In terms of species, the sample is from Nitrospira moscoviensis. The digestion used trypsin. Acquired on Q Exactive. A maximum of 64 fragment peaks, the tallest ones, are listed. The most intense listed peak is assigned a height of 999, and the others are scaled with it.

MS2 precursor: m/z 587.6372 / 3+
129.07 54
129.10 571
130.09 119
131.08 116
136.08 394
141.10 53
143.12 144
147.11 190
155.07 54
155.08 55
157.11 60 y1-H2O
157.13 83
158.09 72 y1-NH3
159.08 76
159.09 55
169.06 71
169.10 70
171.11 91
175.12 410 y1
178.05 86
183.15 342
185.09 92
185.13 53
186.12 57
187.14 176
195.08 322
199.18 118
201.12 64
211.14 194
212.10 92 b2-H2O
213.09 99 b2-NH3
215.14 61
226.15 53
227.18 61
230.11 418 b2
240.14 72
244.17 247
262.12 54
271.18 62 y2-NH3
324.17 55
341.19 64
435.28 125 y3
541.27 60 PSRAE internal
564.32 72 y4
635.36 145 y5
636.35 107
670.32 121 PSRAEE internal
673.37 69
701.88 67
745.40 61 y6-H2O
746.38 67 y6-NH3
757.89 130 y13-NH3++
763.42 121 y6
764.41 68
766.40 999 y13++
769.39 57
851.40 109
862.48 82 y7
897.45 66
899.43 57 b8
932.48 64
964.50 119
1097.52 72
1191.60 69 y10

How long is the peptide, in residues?
15 amino acid residues.

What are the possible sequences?
TQPSRAEEVQAEFLR (0.99)

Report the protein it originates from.
HEPN domain-containing protein (NITMOv2_0577, A0A0K2G7T1), residues 2 to 16.

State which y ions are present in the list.
y1, y3, y4, y5, y6, y7, y10 and y13.